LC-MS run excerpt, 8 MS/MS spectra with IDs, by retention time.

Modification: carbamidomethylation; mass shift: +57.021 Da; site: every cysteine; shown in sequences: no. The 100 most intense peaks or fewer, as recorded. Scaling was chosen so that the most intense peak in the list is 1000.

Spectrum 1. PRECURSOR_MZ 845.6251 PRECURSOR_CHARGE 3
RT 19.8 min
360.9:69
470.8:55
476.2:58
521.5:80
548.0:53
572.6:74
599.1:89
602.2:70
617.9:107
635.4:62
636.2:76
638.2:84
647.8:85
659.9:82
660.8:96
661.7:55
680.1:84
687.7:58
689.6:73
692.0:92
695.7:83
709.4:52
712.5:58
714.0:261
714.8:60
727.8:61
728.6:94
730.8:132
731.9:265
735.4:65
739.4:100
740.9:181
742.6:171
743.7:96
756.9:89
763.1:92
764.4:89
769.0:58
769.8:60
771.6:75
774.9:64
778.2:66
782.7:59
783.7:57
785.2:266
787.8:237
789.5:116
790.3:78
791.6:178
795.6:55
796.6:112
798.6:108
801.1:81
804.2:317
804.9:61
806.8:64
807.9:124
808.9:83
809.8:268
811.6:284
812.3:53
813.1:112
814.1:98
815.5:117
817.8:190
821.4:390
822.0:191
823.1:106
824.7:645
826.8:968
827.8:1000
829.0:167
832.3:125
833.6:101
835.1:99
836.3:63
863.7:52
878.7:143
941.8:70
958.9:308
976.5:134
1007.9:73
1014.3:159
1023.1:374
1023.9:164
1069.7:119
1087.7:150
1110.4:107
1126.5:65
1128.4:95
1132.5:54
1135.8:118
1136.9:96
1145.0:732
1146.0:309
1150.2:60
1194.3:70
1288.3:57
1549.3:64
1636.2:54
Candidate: M[Oxidation]VDEENCTHDCSTCGSDCADR (99%)
Calculated monoisotopic mass: 2533.8509 Da | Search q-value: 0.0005 | Order taken from the database: M1-V2, D3-E4, E5-C7, T8-H9, S12-T13, G15-S16, C18-R21
Identified fragments: y8^2 (470.8), y14^3 (548.0), b5-H2O (602.2), y5 (636.2), b13^2 (798.6), y14-H2O^2 (812.3), y14^2 (821.4), b14^2 (878.7), b17^2 (1007.9), y17^2 (1023.1), y18^2 or b18^2 (1087.7), y10 (1128.4), b9 (1132.5), y19^2 (1145.0), y11 (1288.3)

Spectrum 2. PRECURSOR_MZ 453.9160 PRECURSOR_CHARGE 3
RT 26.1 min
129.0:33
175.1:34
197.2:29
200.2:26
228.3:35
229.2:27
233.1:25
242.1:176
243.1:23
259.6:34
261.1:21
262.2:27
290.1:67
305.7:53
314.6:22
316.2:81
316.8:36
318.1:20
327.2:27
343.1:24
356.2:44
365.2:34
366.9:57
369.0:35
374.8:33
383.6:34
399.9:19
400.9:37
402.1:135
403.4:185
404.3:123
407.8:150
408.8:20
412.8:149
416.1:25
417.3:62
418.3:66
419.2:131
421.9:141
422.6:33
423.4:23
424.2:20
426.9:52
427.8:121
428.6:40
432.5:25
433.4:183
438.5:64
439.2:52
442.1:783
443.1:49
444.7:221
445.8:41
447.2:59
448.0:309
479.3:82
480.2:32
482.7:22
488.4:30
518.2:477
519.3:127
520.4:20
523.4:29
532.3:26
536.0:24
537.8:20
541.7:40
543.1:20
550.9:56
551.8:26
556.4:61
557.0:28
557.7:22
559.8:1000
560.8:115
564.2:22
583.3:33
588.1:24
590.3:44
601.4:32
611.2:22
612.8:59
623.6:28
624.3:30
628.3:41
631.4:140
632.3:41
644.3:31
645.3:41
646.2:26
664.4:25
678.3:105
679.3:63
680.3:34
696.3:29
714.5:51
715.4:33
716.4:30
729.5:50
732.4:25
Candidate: IKPGMTTLDLDR (99%)
Calculated monoisotopic mass: 1358.7228 Da | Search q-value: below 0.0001 | Order taken from the database: I1-K2, P3-T6
Identified fragments: y1 (175.1), b2 (242.1), y2 (290.1), y5^2 (316.2), b8-H2O^2 (412.8), b8^2 (421.9), p-H2O^3 (448.0), b9^2 (479.3), y4 (518.2), y4 iso1 (519.3), y10^2 (559.8), b6 (628.3), y5 (631.4), y5 iso1 (632.3), b7 (729.5), y6 (732.4)

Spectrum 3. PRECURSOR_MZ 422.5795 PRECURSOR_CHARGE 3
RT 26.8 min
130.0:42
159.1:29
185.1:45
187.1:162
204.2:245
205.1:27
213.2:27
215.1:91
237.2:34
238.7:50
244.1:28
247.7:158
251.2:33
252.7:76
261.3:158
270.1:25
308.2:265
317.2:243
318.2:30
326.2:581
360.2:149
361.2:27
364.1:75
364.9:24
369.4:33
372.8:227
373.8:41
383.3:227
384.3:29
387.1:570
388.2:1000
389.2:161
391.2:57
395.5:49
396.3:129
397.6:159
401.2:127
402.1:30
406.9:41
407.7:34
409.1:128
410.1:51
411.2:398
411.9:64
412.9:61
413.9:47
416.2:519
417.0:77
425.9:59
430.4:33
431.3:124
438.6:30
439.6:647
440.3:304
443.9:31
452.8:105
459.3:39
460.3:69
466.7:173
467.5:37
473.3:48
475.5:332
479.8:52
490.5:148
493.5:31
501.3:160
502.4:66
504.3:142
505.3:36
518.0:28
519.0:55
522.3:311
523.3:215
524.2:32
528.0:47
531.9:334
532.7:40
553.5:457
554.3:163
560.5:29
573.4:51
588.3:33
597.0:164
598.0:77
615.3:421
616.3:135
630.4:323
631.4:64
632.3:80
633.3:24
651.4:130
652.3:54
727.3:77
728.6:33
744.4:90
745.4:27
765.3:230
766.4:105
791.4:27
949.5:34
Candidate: HIASIENIAIGK (99%)
Calculated monoisotopic mass: 1264.7139 Da | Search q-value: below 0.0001 | Order taken from the database: H1-S4, G11-K12
Identified fragments: y1-NH3 (130.0), y2-NH3 (187.1), y2 (204.2), y6^2 (308.2), y3 (317.2), b6^2 (326.2), y7^2 (372.8), b7^2 (383.3), y4 (388.2), y4 iso1 (389.2), b4-H2O (391.2), b4 (409.1), b8^2 (439.6), b9-NH3^2 or b9-H2O^2 (466.7), b9^2 (475.5), y5 (501.3), y5 iso1 (502.4), b5-H2O (504.3), b5-H2O iso1 (505.3), b5 (522.3), b10^2 (531.9), y6 (615.3), y6 iso1 (616.3), b6 (651.4), b6 iso1 (652.3), y7 (744.4), y7 iso1 (745.4), b7 (765.3), b7 iso1 (766.4), b9 (949.5)

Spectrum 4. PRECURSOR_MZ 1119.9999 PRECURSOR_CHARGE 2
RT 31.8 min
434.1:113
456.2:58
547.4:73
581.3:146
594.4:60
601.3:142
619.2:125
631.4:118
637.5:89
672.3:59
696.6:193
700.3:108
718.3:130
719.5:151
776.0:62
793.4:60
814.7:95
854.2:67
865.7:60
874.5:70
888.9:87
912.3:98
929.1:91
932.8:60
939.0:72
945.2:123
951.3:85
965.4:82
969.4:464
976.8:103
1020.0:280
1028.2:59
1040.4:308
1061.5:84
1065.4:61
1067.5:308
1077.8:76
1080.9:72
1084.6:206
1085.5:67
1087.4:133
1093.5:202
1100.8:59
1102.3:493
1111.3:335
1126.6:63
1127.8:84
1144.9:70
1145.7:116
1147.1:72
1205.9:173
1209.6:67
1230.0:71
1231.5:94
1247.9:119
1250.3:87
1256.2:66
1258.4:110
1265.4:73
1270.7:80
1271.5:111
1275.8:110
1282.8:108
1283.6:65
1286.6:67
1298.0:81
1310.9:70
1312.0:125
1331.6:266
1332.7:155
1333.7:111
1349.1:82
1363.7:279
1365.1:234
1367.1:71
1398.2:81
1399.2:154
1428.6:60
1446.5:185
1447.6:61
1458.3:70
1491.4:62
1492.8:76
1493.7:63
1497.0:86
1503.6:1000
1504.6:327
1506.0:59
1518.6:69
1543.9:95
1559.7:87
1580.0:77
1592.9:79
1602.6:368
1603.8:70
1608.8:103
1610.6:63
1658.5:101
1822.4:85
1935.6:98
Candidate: VTTDGYVGDGYAACIDFETGK (99%)
Calculated monoisotopic mass: 2237.9787 Da | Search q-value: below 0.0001 | Order taken from the database: V1-T2, T3-Y6, Y11-A12, C14-D16, E18-K21
Identified fragments: y4 (434.1), b5-H2O (456.2), y5 (581.3), b6-H2O (619.2), b7-H2O (718.3), b8 (793.4), y8-H2O (951.3), b10 (965.4), y8 (969.4), y19^2 (1020.0), y9 (1040.4), y10-H2O (1093.5), b13 (1270.7), y12 (1331.6), y12 iso1 (1332.7), y13-H2O (1428.6), y13 (1446.5), y13 iso1 (1447.6), y14 (1503.6), y14 iso1 (1504.6), y15 (1602.6), y15 iso1 (1603.8), b16 (1658.5)

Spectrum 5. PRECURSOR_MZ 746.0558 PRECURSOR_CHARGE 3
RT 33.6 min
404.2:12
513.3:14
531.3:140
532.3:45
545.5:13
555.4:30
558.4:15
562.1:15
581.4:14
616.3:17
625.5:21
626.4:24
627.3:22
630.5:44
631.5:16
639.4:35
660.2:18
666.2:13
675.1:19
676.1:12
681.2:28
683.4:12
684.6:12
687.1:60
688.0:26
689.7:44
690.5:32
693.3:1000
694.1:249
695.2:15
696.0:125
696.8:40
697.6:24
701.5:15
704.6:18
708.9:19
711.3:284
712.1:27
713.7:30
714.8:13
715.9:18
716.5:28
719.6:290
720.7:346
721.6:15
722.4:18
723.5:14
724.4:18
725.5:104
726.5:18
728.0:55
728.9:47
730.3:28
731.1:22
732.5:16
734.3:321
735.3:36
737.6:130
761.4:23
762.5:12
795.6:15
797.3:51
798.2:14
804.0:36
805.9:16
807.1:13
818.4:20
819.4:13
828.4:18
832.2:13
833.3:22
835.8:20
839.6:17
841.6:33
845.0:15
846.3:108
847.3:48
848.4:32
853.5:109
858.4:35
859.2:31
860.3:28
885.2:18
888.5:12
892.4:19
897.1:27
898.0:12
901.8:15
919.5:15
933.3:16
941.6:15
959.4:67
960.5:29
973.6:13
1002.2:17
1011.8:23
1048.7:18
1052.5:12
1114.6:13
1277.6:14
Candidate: QLLAEAGYPNGYTIDVPLSSK (90%)
Calculated monoisotopic mass: 2235.1423 Da | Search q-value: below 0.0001 | From protein: ABC transporter substrate-binding protein (B2M23_13675, A0AAC9QVZ9) | Order taken from the database: Q1-A6, G7-Y8, P9-Y12, I14-V16, P17-K21
Identified fragments: y5 (531.3), y5 iso1 (532.3), b6 (626.4), y13^2 (696.0), b8 (846.3), b8 iso1 (847.3), b16^2 (853.5), y8 (858.4), y9 (959.4), y9 iso1 (960.5)

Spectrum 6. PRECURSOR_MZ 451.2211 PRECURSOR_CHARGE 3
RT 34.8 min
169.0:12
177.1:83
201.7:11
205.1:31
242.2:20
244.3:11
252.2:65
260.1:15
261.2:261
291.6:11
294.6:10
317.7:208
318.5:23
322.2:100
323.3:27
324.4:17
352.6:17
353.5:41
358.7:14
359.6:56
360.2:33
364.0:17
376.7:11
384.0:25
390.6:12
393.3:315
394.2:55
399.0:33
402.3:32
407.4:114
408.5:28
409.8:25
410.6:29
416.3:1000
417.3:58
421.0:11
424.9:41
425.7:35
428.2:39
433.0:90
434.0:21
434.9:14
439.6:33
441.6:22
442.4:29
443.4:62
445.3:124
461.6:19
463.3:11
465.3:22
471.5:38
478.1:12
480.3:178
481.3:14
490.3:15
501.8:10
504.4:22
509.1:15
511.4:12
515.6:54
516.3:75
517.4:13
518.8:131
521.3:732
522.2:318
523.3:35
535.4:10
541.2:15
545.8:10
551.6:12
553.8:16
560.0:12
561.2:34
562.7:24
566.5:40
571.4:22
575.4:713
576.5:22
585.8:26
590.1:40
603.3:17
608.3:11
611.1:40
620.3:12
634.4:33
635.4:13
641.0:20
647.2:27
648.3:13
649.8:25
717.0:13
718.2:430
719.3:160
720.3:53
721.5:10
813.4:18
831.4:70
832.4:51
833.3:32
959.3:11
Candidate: MVDWDAIQAFR (99%)
Calculated monoisotopic mass: 1350.6391 Da | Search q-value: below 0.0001 | From protein: Pyruvate:ferredoxin oxidoreductase (nifJ, A0AAC9W427) | Order taken from the database: V2-D5, F10-R11
Identified fragments: y4^2 (261.2), y5^2 (317.7), y2 (322.2), y3 (393.3), y3 iso1 (394.2), b7-H2O^2 (407.4), b7^2 (416.3), p-H2O^3 (445.3), b8^2 (480.3), y4 (521.3), y4 iso1 (522.2), y10^2 (611.1), y5 (634.4), y5 iso1 (635.4), b5 (647.2), b5 iso1 (648.3), b6 (718.2), b6 iso1 (719.3), b7 (831.4)

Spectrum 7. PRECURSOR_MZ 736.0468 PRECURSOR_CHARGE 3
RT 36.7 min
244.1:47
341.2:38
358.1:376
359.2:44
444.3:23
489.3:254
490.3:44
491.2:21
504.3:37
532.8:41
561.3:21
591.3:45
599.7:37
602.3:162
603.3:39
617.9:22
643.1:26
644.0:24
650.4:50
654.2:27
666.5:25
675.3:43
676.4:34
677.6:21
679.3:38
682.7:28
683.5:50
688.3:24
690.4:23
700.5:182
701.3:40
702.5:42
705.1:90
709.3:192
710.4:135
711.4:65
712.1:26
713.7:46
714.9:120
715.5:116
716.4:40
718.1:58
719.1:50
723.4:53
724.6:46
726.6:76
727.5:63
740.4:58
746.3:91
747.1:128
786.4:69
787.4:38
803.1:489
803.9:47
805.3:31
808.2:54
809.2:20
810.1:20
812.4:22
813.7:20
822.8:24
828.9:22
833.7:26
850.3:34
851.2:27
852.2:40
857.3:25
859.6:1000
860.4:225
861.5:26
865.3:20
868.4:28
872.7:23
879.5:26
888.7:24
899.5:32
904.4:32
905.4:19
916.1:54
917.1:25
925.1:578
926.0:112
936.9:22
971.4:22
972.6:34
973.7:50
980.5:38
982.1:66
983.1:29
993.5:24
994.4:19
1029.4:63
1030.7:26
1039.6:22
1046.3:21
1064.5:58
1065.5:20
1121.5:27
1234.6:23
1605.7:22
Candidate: FVQESPYNVGLDAAILMNPK (99%)
Calculated monoisotopic mass: 2205.1140 Da | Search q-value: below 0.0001 | From protein: Glycine--tRNA ligase (glyQS, A0AAC9QTM0) | Order taken from the database: F1-V2, Q3-E4, Y7-V9, P19-K20
Identified fragments: y2 (244.1), y3-NH3 (341.2), y3 (358.1), y3 iso1 (359.2), y4 (489.3), y4 iso1 (490.3), b4 (504.3), b10^2 (561.3), b5 (591.3), y5 (602.3), y5 iso1 (603.3), b11^2 (617.9), b12^2 (675.3), b6 (688.3), y6 (715.5), y6 iso1 (716.4), b14^2 (746.3), y7 (786.4), y7 iso1 (787.4), b15^2 (803.1), b16^2 (859.6), b17^2 (925.1), y9 (972.6), y18^2 (980.5), b9 (1064.5), b9 iso1 (1065.5), b10 (1121.5), b11 (1234.6)

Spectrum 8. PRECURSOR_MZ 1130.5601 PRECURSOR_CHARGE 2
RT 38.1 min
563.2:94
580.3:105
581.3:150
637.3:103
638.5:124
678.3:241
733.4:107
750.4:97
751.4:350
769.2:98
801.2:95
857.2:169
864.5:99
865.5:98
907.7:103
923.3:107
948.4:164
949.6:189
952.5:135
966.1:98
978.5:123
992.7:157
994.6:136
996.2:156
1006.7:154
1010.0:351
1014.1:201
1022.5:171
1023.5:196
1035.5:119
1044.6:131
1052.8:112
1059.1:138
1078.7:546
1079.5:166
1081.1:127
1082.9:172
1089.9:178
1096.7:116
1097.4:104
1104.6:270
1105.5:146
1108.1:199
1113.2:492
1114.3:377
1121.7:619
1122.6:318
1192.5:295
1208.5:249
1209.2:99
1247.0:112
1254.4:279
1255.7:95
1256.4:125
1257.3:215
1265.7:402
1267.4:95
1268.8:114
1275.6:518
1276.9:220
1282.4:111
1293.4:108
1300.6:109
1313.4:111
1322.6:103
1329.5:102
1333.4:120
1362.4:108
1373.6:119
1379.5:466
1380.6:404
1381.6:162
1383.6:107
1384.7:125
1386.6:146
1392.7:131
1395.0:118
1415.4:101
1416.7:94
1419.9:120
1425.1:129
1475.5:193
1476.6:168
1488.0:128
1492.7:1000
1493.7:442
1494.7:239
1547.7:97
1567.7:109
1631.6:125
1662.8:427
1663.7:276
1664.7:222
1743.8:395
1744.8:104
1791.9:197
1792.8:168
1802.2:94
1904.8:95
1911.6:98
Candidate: QNIIEGILNGSEDQADTLMAK (99%)
Calculated monoisotopic mass: 2259.1053 Da | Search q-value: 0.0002 | Order taken from the database: Q1-N2, G6-I7, S11-E12, Q14-A15, T17-K21
Identified fragments: y5 (563.2), b5-H2O (580.3), b5-NH3 (581.3), b6-H2O (637.3), y6 (678.3), b7-H2O (750.4), b7-NH3 (751.4), b8-NH3 (864.5), b9-NH3 (978.5), y19^2 (1010.0), b10-NH3 (1035.5), b10 (1052.8), p-H2O^2 (1121.7), y11 (1208.5), y12 (1265.7), b12 (1268.8), y13 (1379.5), y13 iso1 (1380.6), b13 (1383.6), y14 (1492.7), y14 iso1 (1493.7), y16 (1662.8), y16 iso1 (1663.7), y17 (1791.9), y17 iso1 (1792.8), y18 (1904.8)

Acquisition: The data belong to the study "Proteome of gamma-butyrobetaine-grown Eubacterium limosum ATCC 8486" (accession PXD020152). Taxon: Eubacterium limosum. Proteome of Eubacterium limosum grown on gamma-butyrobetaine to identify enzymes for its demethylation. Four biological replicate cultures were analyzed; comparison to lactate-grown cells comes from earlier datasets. Experimental condition: strain: ATCC 8486; genome: CP019962.1; material: cells; treatment: gamma-butyrobetaine as growth substrate; dose: 50 mM; medium: defined anaerobic low salt medium. Enzymatic digestion was performed using trypsin. Analysis was carried out on Orbitrap Fusion. Expect fragment mass errors of up to 0.5 m/z.